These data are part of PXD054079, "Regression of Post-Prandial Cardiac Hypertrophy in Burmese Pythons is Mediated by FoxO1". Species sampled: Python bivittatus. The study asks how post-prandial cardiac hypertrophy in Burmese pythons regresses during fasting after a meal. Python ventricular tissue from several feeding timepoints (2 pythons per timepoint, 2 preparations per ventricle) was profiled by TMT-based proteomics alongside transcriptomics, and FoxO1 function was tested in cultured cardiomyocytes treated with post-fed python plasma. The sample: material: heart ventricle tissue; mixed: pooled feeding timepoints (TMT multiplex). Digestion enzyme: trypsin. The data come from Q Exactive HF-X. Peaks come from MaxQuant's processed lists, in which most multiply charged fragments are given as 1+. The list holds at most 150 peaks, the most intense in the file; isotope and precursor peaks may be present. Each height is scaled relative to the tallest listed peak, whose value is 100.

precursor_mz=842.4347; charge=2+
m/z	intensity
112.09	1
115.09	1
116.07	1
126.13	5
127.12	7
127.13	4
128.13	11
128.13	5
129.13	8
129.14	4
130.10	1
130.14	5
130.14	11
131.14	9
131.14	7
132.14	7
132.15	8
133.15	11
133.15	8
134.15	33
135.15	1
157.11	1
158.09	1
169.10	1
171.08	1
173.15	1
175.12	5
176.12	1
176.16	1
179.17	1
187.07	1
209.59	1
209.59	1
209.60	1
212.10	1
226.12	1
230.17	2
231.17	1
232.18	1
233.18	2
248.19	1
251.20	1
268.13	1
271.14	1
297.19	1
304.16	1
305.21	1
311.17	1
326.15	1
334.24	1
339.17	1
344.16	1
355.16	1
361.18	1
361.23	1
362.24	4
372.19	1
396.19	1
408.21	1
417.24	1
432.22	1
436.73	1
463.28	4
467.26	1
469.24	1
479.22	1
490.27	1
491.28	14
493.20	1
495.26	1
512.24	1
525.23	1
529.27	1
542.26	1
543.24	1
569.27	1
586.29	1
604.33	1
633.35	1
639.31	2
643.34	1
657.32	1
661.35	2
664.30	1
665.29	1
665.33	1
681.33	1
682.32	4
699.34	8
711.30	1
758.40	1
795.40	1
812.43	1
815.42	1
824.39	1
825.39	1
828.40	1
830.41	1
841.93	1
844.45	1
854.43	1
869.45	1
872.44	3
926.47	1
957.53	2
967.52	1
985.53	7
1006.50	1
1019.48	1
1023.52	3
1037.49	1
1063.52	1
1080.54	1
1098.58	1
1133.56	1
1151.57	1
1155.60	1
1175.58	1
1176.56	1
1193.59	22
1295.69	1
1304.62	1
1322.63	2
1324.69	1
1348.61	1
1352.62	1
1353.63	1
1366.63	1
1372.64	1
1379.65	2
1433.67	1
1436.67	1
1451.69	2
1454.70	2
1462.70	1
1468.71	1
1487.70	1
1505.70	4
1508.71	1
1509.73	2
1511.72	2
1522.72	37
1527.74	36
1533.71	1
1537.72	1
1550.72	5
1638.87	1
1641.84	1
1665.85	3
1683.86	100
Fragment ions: 175.12 y1, 304.16 y2, 361.18 y3, 432.22 y4, 529.27 y5, 586.29 y6, 699.34 y7, 812.43 y8, 869.45 y9, 926.47 y10, 1023.52 y11, 1080.54 y12, 1193.59 y13, 1322.63 y14, 362.24 b1, 491.28 b2, 604.33 b3, 661.35 b4, 758.40 b5, 815.42 b6, 872.44 b7, 985.53 b8, 1098.58 b9, 1155.60 b10, 157.11 y1-H2O, 158.09 y1-NH3, 344.16 y3-NH3, 512.24 y5-NH3, 569.27 y6-NH3, 681.33 y7-H2O, 682.32 y7-NH3, 795.40 y8-NH3, 1006.50 y11-NH3, 1063.52 y12-NH3, 1175.58 y13-H2O, 1176.56 y13-NH3, 1304.62 y14-H2O, 643.34 b4-H2O, 854.43 b7-H2O, 967.52 b8-H2O, 334.24 a1, 463.28 a2, 633.35 a4, 844.45 a7, 957.53 a8, 1683.86 p, 212.10 int(GPG), 226.12 int(GPA), 339.17 int(P[Oxidation]GPA), 355.16 int(PAGE), 396.19 int(P[Oxidation]GPAG), 495.26 int(P[Oxidation]GPGGL), 525.23 int(P[Oxidation]GPAGE), 112.09 R-NH3 immonium, 305.21 cleaved tag, 126.13 reporter, 127.12 reporter, 127.13 reporter, 128.13 reporter, 128.13 reporter, 129.13 reporter, 129.14 reporter, 130.14 reporter, 130.14 reporter, 131.14 reporter, 131.14 reporter, 132.14 reporter, 132.15 reporter, 133.15 reporter, 133.15 reporter, 134.15 reporter, 135.15 reporter, 176.12 y1 13C
Candidates, best first:
* [TMTpro]-GEP[Oxidation]GPGGLP[Oxidation]GPAGER: 75%
Precursor neutral mass: 1682.855 Da